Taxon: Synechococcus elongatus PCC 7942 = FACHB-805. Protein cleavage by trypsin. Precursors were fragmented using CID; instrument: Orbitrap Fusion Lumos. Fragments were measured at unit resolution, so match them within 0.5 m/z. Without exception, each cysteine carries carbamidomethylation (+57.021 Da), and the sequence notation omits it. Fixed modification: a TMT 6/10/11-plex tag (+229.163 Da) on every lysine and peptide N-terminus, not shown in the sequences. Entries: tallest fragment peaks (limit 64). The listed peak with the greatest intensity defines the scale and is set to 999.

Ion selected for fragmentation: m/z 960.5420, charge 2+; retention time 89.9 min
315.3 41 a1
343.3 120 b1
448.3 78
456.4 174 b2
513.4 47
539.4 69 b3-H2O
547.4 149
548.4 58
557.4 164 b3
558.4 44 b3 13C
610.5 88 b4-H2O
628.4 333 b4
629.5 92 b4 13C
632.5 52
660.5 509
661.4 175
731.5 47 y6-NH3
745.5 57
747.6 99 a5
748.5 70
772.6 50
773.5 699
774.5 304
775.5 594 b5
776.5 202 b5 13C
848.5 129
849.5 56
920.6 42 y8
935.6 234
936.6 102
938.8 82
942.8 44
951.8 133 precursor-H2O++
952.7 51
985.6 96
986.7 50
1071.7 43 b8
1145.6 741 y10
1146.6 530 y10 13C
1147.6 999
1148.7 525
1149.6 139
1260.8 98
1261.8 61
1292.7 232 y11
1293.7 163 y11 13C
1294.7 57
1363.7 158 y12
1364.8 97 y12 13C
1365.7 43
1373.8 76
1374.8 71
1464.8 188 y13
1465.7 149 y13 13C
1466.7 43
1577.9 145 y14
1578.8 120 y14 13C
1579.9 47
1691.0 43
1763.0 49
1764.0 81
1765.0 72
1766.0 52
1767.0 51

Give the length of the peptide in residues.
It has 15 residues.

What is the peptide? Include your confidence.
LLTAFPQATQQFLGR, high

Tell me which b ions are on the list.
b1, b2, b3, b4, b5 and b8.